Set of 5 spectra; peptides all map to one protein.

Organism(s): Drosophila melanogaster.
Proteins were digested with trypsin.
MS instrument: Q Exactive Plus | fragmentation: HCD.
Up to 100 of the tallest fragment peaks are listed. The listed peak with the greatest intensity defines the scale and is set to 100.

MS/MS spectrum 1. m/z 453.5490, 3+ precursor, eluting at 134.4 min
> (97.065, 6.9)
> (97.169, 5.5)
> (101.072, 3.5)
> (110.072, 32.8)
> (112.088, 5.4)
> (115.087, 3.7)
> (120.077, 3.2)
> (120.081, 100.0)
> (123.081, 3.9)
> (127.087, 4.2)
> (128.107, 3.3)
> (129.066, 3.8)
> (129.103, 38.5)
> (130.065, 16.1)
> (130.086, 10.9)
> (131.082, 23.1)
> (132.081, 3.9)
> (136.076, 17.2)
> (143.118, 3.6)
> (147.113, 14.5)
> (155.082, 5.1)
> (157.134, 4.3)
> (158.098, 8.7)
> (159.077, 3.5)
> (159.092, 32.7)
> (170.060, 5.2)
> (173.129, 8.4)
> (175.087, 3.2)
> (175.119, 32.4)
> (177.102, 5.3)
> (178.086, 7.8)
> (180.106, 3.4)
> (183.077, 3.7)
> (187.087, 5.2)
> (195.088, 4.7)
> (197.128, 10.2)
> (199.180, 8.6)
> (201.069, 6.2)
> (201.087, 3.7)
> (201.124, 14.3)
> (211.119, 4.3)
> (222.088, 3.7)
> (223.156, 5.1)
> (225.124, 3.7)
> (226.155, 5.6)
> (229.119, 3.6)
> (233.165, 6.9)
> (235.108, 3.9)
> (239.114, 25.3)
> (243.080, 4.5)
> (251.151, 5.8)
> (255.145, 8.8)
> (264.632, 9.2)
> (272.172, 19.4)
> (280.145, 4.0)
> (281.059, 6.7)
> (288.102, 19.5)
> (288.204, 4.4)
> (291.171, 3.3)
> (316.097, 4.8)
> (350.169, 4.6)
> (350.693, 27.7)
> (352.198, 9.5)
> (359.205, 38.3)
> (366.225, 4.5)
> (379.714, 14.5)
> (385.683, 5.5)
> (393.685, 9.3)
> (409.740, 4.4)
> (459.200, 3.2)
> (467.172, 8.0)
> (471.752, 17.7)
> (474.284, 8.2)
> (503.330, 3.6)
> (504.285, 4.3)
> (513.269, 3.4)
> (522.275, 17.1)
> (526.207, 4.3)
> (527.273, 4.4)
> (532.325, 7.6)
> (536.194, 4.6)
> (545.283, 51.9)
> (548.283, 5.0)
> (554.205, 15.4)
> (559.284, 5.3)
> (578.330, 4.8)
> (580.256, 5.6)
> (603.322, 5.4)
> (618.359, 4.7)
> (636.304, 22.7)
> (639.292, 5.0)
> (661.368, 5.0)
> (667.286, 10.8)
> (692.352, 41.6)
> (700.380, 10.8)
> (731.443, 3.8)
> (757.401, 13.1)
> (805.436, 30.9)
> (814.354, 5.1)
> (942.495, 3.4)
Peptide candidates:
  SC[+125.0477]THLFWSPR (0.99)
Marked peaks: 110.072 = immonium H | 112.088 = immonium R-17 | 120.081 = immonium F | 159.092 = immonium W | 175.119 = y1 | 180.106 = y3^2 | 211.119 = internal TH-28 | 223.156 = internal HL-28 | 239.114 = internal TH | 251.151 = internal HL | 255.145 = y2-17 | 264.632 = y4-17^2 | 272.172 = y2 | 288.102 = a2 | 316.097 = b2 | 352.198 = internal THL | 359.205 = y3 | 467.172 = internal C[+125.0477]TH | 471.752 = y7^2 | 513.269 = y8-18^2 | 522.275 = y8^2 | 526.207 = a4 | 527.273 = y4-18 | 536.194 = b4-18 | 545.283 = y4 | 554.205 = b4 | 580.256 = internal C[+125.0477]THL | 636.304 = y9^2 | 639.292 = a5 | 667.286 = b5 | 692.352 = y5 | 805.436 = y6 | 814.354 = b6 | 942.495 = y7
Probably mixed in: FGPEWLR, 2+, precursor 452.74. Ions: 288.204 = y2 | 474.284 = y3 | 603.322 = y4 | 700.380 = y5 | 757.401 = y6

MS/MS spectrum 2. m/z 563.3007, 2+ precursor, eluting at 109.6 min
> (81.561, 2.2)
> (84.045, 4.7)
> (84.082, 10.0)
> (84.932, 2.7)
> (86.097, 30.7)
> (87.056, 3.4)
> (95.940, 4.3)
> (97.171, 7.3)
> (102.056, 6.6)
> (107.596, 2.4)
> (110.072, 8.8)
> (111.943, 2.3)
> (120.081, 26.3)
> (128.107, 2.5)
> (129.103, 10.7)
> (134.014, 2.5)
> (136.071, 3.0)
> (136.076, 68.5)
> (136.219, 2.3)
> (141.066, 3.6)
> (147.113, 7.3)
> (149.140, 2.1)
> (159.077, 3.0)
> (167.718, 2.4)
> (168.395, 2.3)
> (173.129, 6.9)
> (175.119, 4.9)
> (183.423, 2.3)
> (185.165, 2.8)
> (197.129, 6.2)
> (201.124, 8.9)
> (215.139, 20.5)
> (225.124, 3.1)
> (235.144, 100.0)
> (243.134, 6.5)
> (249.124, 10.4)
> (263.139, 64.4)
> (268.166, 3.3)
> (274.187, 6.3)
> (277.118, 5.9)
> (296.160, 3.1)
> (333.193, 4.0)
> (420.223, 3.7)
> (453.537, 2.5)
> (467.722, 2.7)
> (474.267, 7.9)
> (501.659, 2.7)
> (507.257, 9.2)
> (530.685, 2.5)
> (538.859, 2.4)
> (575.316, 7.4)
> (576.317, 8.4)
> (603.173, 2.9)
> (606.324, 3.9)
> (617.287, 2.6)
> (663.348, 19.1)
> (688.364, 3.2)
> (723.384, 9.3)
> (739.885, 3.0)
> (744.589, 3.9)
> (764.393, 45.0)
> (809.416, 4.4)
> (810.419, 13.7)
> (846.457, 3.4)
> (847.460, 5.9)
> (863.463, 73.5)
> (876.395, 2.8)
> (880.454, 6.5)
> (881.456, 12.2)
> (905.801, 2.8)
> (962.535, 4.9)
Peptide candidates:
  YVVTGVSSWK (0.99)
Marked peaks: 84.082 = immonium K-17 | 129.103 = y1-18 | 136.076 = immonium Y | 141.066 = internal TG-18 | 147.113 = y1 | 159.077 = internal TG | 173.129 = internal VT-28 | 201.124 = internal VT | 235.144 = a2 | 263.139 = b2 | 333.193 = y2 | 420.223 = y3 | 507.257 = y4 | 606.324 = y5 | 663.348 = y6 | 688.364 = b7-18 | 764.393 = y7 | 863.463 = y8 | 962.535 = y9

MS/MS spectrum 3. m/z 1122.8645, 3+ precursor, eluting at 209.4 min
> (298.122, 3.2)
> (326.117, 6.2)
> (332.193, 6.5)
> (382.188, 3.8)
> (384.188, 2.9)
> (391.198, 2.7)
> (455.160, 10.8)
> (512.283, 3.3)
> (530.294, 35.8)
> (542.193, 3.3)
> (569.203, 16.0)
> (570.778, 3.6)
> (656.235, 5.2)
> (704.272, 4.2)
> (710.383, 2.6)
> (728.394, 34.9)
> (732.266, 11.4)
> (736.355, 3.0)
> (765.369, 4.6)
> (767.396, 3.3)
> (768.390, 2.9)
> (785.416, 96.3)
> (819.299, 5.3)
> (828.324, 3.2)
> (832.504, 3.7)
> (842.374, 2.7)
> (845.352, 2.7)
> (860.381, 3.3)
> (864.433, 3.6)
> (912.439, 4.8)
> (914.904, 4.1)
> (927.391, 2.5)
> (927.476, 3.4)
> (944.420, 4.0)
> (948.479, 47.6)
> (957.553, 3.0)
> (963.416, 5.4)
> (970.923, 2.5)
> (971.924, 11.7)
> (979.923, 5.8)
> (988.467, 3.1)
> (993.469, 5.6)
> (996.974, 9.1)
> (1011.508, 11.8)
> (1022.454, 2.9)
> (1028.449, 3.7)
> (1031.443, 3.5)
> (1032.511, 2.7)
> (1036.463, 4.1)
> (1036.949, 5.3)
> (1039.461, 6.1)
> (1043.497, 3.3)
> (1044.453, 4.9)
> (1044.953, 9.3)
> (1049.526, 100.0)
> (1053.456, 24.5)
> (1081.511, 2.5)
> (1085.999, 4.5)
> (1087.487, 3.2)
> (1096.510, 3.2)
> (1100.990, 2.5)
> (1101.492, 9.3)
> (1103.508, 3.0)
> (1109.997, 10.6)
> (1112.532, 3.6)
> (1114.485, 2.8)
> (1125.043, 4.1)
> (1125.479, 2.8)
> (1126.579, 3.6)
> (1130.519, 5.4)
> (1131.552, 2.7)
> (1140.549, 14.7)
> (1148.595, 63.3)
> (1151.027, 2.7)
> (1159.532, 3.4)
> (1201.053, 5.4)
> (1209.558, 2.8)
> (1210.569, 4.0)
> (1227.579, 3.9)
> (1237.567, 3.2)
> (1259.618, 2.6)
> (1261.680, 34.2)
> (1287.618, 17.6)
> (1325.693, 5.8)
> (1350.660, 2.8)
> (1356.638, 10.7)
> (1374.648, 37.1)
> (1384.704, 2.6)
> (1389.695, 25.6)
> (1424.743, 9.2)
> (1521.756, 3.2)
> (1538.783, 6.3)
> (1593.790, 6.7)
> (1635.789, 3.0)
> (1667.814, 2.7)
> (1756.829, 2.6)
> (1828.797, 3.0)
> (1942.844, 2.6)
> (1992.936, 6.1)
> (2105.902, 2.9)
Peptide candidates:
  FPHPGTQFVEFSPC[+125.0477]ENYLVTYGPTPTGQK (0.99)
Marked peaks: 298.122 = internal PC[+125.0477]-28 | 326.117 = internal PC[+125.0477] | 332.193 = y3 | 382.188 = b3 | 384.188 = internal PGTQ | 391.198 = internal NYL | 455.160 = internal PC[+125.0477]E | 512.283 = y5-18 | 530.294 = y5 | 542.193 = internal SPC[+125.0477]E | 569.203 = internal PC[+125.0477]EN | 570.778 = b10^2 | 710.383 = y7-18 | 728.394 = y7 | 732.266 = internal PC[+125.0477]ENY | 736.355 = b13^2 | 765.369 = b7 | 768.390 = y8-17 | 785.416 = y8 | 845.352 = internal PC[+125.0477]ENYL | 912.439 = b8 | 914.904 = b15^2 | 948.479 = y9 | 963.416 = b16-17^2 | 971.924 = b16^2 | 988.467 = y17-17^2 | 996.974 = y17^2 | 1011.508 = b9 | 1044.453 = b17-18^2 | 1044.953 = b17-17^2 | 1049.526 = y10 | 1053.456 = b17^2 | 1100.990 = b18-18^2 | 1101.492 = b18-17^2 | 1109.997 = b18^2 | 1140.549 = b10 | 1148.595 = y11 | 1151.027 = b19-17^2 | 1159.532 = b19^2 | 1201.053 = b20-18^2 | 1259.618 = a11 | 1261.680 = y12 | 1287.618 = b11 | 1356.638 = b12-18 | 1374.648 = b12 | 1424.743 = y13 | 1521.756 = y14-17 | 1538.783 = y14 | 1667.814 = y15 | 1828.797 = b15 | 1942.844 = b16 | 1992.936 = y17 | 2105.902 = b17

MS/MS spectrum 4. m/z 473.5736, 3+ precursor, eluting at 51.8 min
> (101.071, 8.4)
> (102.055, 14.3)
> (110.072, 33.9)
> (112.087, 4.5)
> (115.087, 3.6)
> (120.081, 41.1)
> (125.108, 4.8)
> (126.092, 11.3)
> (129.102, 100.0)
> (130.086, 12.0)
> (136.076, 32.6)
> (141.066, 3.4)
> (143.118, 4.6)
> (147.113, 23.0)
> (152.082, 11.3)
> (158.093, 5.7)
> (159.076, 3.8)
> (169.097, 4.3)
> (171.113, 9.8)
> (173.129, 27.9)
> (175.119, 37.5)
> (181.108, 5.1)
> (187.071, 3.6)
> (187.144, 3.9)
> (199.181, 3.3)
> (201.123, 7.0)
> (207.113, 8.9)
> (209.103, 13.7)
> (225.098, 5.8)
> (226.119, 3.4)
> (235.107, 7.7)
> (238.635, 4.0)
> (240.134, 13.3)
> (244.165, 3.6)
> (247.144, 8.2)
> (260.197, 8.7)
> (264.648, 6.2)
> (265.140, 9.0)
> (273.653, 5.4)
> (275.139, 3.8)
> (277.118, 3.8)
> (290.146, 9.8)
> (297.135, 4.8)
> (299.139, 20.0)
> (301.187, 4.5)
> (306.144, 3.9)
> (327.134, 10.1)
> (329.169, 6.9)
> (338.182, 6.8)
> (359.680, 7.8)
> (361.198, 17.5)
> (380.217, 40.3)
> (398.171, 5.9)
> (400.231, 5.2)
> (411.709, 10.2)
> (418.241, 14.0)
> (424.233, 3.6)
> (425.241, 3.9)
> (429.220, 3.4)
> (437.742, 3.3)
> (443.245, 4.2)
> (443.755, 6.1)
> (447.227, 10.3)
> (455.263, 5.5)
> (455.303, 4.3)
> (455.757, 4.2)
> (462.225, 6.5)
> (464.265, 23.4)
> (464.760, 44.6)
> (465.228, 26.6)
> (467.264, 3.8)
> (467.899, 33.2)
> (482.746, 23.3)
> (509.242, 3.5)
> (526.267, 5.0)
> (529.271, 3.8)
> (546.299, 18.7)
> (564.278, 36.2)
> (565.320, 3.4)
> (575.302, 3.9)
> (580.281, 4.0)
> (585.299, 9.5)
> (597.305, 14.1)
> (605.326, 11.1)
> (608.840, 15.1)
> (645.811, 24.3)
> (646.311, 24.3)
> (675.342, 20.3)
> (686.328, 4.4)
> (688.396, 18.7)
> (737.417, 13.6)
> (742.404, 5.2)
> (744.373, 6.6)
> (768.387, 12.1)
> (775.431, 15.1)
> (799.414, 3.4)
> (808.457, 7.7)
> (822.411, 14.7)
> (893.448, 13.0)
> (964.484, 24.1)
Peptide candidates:
  KYYAAFEQKDR (0.99)
Marked peaks: 101.071 = immonium Q | 102.055 = immonium E | 112.087 = immonium R-17 | 120.081 = immonium F | 136.076 = immonium Y | 158.093 = y1-17 | 175.119 = y1 | 264.648 = y4-18^2 | 265.140 = y4-17^2 | 273.653 = y4^2 | 275.139 = b2-17 | 290.146 = y2 | 306.144 = internal YAA | 329.169 = y5-18^2 | 398.171 = internal YYA | 400.231 = y3-18 | 411.709 = y6^2 | 418.241 = y3 | 447.227 = y7^2 | 467.899 = parent-17^3 | 482.746 = y8^2 | 509.242 = b4-17 | 526.267 = b4 | 529.271 = y4-17 | 546.299 = y4 | 564.278 = y9^2 | 580.281 = b5-17 | 597.305 = b5 | 645.811 = y10^2 | 646.311 = y10^2 13C | 675.342 = y5 | 744.373 = b6 | 822.411 = y6 | 893.448 = y7 | 964.484 = y8

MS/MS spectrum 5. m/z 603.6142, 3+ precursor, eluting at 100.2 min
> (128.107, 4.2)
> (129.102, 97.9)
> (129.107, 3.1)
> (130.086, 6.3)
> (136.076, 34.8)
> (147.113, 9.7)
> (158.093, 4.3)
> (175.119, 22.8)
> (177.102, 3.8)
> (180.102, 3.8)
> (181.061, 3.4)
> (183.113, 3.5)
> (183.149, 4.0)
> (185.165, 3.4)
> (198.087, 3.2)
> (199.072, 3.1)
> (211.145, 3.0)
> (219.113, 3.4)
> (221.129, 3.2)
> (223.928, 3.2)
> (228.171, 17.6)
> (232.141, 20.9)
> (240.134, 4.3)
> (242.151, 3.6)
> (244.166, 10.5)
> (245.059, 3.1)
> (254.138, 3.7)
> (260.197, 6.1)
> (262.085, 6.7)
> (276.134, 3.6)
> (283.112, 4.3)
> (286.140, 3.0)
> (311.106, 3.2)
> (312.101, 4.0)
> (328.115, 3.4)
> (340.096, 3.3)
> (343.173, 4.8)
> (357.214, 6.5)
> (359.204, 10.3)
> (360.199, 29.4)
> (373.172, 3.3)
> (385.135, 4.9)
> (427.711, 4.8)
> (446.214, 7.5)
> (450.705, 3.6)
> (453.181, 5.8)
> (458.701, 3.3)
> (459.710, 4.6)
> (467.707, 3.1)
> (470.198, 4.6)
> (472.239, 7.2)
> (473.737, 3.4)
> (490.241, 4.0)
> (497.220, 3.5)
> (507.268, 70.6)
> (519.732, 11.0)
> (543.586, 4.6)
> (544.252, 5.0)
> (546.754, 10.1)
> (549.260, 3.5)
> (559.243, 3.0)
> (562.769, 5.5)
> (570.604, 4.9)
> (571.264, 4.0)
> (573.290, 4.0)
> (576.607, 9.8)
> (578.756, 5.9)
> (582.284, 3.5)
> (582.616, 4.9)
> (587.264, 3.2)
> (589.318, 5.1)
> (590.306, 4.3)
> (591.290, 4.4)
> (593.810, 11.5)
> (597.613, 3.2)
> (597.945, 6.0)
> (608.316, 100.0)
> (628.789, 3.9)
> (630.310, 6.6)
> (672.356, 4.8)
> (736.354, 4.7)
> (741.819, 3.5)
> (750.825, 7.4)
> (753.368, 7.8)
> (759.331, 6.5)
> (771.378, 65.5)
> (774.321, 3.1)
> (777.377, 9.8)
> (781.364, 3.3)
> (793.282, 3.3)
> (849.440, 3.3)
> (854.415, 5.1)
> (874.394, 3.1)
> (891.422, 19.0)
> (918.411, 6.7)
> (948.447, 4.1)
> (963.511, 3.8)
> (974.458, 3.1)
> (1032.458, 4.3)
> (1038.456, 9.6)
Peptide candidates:
  VKEDTGFNM[+15.9949]YTFQGR (0.98)
Marked peaks: 136.076 = immonium Y | 158.093 = y1-17 | 175.119 = y1 | 211.145 = b2-17 | 228.171 = b2 | 232.141 = y2 | 254.138 = y4^2 | 262.085 = internal NM[+15.9949] | 276.134 = internal FQ | 283.112 = internal M[+15.9949]Y-28 | 311.106 = internal M[+15.9949]Y | 343.173 = y3-17 | 357.214 = b3 | 360.199 = y3 | 373.172 = internal KED | 427.711 = y7-64^2 | 446.214 = b8^2 | 450.705 = y7-18^2 | 459.710 = y7^2 | 472.239 = b4 | 490.241 = y4-17 | 507.268 = y4 | 519.732 = b9^2 | 573.290 = b5 | 582.284 = parent-64^3 | 582.616 = parent-64^3 13C | 590.306 = y5-18 | 591.290 = y5-17 | 597.613 = parent-18^3 | 597.945 = parent-18^3 13C | 608.316 = y5 | 630.310 = b6 | 753.368 = y6-18 | 771.378 = y6 | 777.377 = b7 | 854.415 = y7-64 | 874.394 = b8-17 | 891.422 = b8 | 918.411 = y7 | 974.458 = b9-64 | 1032.458 = y8 | 1038.456 = b9

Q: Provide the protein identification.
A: Eukaryotic translation initiation factor 3 subunit B (eIF3b, Q0E940).

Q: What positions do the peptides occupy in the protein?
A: FPHPGTQFVEFSPCENYLVTYGPTPTGQK (247-275), SCTHLFWSPR (492-501), YVVTGVSSWK (546-555), VKEDTGFNMYTFQGR (556-570), KYYAAFEQKDR (607-617).

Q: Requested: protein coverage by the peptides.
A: The peptides cover 75 of the 690 residues, i.e. 11%.